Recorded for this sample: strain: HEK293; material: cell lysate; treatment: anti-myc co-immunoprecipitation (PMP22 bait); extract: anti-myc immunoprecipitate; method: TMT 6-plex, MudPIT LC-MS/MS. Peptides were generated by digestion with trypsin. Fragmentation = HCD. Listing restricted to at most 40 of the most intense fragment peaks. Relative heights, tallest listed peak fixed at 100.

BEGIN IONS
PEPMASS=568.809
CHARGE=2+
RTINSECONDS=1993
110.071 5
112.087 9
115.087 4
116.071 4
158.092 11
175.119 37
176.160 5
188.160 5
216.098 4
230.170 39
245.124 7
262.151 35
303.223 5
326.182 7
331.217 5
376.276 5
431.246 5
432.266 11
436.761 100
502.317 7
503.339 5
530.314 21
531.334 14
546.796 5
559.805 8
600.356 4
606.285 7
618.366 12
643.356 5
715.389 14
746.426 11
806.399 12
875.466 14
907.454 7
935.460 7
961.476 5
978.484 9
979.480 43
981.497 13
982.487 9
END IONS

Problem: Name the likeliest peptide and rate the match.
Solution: [TMT6plex]-TTVSQESR - 99%

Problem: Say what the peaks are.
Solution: 175.119 -> y1, 262.151 -> y2, 606.285 -> y5, 806.399 -> y7, 331.217 -> b1, 432.266 -> b2, 531.334 -> b3, 618.366 -> b4, 746.426 -> b5, 875.466 -> b6, 158.092 -> y1-NH3, 245.124 -> y2-NH3, 600.356 -> b4-H2O, 303.223 -> a1, 503.339 -> a3, 559.805 -> precursor-H2O++, 112.087 -> Imm-R-NH3, 230.170 -> cleaved tag

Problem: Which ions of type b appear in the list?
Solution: b1, b2, b3, b4, b5 and b6.